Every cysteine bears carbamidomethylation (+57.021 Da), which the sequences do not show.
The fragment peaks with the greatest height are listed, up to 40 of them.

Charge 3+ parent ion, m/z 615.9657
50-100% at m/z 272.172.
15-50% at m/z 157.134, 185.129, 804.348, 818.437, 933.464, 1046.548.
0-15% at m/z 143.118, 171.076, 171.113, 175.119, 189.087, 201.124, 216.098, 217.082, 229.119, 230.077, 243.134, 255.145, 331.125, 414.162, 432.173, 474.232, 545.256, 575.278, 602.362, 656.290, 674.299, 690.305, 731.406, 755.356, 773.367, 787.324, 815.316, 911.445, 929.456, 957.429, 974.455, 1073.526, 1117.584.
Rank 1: TDSQLEVVGINDTSDPR
Posterior probability: 99%
Monoisotopic mass: 1844.8752 Da | Matched intensity: 69% | Bonds covered: 13 of 16 | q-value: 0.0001 | Protein match: Glyceraldehyde-3-phosphate dehydrogenase 2 (gap2, P80505) | Residues: 24-40 | Residues whose order the peaks leave open: T1-D2, S3-Q4, S14-D15
Annotation: 272.172: y2, 804.348: y7, 974.455: y9, 690.305: y6, 575.278: y5, 175.119: y1, 773.367: b7, 674.299: b6, 143.118: GI-CO internal, 217.082: b2, 216.098: SQ internal, 929.456: b9, 545.256: b5, 656.290: b6-H2O, 787.324: y7-NH3, 432.173: b4, 230.077: ND internal, 414.162: b4-H2O, 243.134: LE internal, 755.356: b7-H2O, 474.232: y4, 189.087: a2, 229.119: EV internal, 957.429: y9-NH3, 255.145: y2-NH3, 171.113: GI internal, 1073.526: y10, 911.445: b9-H2O, 331.125: DSQ internal, 201.124: EV-CO internal
Probably mixed in: IALDSENSLIR (2+, m/z 615.84): 185.129: b2, 602.362: y5, 731.406: y6, 818.437: y7, 933.464: y8, 1046.548: y9, 1117.584: y10

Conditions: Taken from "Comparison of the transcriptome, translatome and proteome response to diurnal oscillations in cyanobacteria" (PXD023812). In terms of species, the sample is from Synechocystis sp. PCC 6803 substr. GT-I. Experimental condition: strain: PCC 6803 substrain GT-I; material: cells; medium: BG-11; setting: turbidostat photobioreactor, artificial day-night light regime, 7% CO2. Protease: trypsin. Measured on Q Exactive HF (HCD).